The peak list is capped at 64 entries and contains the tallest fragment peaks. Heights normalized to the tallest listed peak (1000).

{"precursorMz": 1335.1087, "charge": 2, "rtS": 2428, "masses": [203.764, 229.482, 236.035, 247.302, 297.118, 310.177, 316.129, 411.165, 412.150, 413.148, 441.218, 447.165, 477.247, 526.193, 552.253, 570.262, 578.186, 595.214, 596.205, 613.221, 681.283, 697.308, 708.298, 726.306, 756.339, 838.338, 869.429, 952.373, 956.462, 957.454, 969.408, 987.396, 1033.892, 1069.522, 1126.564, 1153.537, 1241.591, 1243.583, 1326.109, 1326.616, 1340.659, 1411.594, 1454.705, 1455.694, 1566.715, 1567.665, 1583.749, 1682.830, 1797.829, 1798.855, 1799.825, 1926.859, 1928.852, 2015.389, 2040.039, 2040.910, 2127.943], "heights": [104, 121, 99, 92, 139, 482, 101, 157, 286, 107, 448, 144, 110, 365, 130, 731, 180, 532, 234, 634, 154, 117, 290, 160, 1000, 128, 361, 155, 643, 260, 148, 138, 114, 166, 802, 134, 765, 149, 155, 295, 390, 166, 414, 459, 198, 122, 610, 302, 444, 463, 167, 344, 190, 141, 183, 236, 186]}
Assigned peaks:
310.177	y2
441.218	y3
570.262	y4
756.339	y5
869.429	y6
956.462	y7
1126.564	y9
1241.591	y10
1340.659	y11
1454.705	y12
1583.749	y13
1682.830	y14
1797.829	y15
987.396	b9
552.253	y4-H2O
1566.715	y13-NH3
297.118	b3-NH3
411.165	b4-H2O
412.150	b4-NH3
526.193	b5-NH3
613.221	b6-NH3
726.306	b7-NH3
1411.594	b13-NH3
1326.109	precursor-H2O++
316.129	WE internal
1326.616	precursor-H2O++ isotope
Sequence: QANDNSLEDVENVDGLSLWEMYK (0.99)
Modified residues: none | Theoretical neutral mass: 2668.1963 Da | Explained intensity: 63% | Cleavage: one end was not made by the enzyme | Residues whose order the peaks leave open: Q1-E8, G15-L16, Y22-K23

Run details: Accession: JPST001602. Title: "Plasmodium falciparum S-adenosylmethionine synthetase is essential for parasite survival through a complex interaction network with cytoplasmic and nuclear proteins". The sample: organism: Plasmodium falciparum; strain: NF54; extract: streptavidin pull-down of biotinylated proteins; method: nanoLC-MS/MS Orbitrap Exploris 480 DDA positive mode. Protein cleavage by trypsin. Ion dissociation was performed by HCD.